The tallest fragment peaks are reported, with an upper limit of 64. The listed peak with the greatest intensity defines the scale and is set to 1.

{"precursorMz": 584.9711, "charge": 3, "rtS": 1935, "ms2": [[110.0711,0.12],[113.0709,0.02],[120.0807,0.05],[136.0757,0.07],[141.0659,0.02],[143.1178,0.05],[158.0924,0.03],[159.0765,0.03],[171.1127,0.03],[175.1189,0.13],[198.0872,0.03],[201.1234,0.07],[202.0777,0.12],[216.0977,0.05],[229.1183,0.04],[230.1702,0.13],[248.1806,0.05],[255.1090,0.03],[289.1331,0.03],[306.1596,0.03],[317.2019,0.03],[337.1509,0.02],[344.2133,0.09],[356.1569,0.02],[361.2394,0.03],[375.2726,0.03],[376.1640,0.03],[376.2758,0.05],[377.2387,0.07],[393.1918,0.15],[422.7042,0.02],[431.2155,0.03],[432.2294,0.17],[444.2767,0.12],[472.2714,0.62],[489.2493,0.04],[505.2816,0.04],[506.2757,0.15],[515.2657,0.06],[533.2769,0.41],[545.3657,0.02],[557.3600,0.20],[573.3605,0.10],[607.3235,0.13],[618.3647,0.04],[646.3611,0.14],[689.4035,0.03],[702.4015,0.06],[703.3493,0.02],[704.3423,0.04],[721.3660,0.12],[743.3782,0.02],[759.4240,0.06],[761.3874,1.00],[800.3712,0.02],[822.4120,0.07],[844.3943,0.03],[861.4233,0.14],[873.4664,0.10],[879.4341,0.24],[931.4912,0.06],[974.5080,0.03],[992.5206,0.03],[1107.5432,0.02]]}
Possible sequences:
* [TMT6plex]-SDTLDIGTNTLSMR (confidence 0.99)
PTMs: a TMT 6/10/11-plex tag on the N-terminus
Elemental formula: C69[13C]4H126N19[15N]O27S
Mass error: -0.7 ppm
Backbone bonds with an ion: 13 of 13
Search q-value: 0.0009
Protein: Vgr family protein (EU348_20590, A0A411DSY7)
Order not fixed by the main ion series: none
Interpreted peaks: 761.39 is b5 | 533.28 is b3 | 879.43 is y8 | 432.23 is b2 | 393.19 is y3 | 506.28 is y4 | 646.36 is b4 | 861.42 is y8-18 | 175.12 is y1 | 230.17 is whole tag | 607.32 is y5 | 721.37 is y6 | 201.12 is internal-LS | 822.41 is y7 | 931.49 is b7 | 515.27 is b3-18 | 216.10 is internal-TN | 143.12 is internal-IG-28 | 229.12 is internal-LD | 618.36 is a4 | 489.25 is y4-17 | 704.34 is y6-17 | 505.28 is a3 | 158.09 is y1-17 | 317.20 is b1 | 171.11 is internal-IG | 159.08 is internal-GT | 306.16 is y2 | 198.09 is internal-TN-18 | 289.13 is y2-17 | 992.52 is y9 | 431.22 is y8-18^2+ | 376.16 is y3-17 | 974.51 is y9-18 | 703.35 is y6-18 | 1107.54 is y10 | 743.38 is b5-18 | 141.07 is internal-GT-18

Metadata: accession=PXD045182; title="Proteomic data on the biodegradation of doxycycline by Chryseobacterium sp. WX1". The sample under study is from Chryseobacterium sp. P567. Conditions of this sample: strain: WX1; material: cells; time: 24 h; medium: doxycycline degradation medium. Proteins were subjected to digestion with trypsin. The instrument in this experiment was Orbitrap Exploris 480; ions were fragmented by HCD.